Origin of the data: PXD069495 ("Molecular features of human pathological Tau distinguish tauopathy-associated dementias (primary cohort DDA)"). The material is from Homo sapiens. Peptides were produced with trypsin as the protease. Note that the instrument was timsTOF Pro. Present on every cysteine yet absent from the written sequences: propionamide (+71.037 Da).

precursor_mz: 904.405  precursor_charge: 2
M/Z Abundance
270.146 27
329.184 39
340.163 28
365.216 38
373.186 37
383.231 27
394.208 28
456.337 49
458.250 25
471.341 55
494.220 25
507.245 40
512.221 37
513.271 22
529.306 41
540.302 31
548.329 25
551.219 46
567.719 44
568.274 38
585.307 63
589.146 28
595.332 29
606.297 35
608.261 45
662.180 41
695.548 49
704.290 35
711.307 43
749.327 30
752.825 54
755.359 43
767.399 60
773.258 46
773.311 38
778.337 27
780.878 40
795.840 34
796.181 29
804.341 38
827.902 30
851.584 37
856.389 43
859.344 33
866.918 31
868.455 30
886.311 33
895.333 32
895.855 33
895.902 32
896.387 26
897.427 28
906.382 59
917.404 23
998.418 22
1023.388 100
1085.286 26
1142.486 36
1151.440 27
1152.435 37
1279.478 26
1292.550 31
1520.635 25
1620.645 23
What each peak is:
608.261 → y6
895.333 → y9
1023.388 → y10
1151.440 → y11
1279.478 → y12
704.290 → y13^2+
1520.635 → y14
804.341 → y15^2+
529.306 → b5
567.719 → y11-17^2+
795.840 → y15-17^2+
270.146 → b3-18
383.231 → b4-18
767.399 → b7-18
895.902 → precursor-17^2+
329.184 → internal SLQ
1152.435 → y11 isotope
Candidate sequences:
#1 SLSLQQQQDGDN(+0.98)GDSSK | 60%
Neutral mass: 1806.795 Da